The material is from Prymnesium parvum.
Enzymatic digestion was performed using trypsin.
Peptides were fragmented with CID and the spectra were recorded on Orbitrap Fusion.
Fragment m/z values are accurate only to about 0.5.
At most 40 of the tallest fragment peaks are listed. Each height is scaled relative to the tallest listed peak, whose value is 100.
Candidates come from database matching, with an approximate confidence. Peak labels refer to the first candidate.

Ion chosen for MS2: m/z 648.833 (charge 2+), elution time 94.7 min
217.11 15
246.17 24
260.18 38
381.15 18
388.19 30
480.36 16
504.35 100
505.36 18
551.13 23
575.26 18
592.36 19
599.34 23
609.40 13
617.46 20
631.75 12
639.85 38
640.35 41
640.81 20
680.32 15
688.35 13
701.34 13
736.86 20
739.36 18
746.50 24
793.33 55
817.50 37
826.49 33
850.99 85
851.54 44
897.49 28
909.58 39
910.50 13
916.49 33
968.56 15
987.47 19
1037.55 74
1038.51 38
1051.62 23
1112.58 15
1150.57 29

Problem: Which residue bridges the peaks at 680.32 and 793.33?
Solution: Gap of 113.01 observed, consistent with residue mass 113.08 for leucine or isoleucine (L/I).

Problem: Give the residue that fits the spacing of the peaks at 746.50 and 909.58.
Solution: Here the gap is 163.08, a match for tyrosine (Y) with its residue mass of 163.06.

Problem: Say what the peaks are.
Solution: [(504.35, "y4"), (617.46, "y5"), (746.50, "y6"), (909.58, "y7"), (1037.55, "y8"), (388.19, "b3"), (551.13, "b4"), (680.32, "b5"), (793.33, "b6"), (1150.57, "b9"), (260.18, "y2 or b2"), (639.85, "precursor-H2O²⁺"), (505.36, "y4 13C"), (910.50, "y7 13C"), (1038.51, "y8 13C")]

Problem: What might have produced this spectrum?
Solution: MQQYEIPFIK
How sure: firm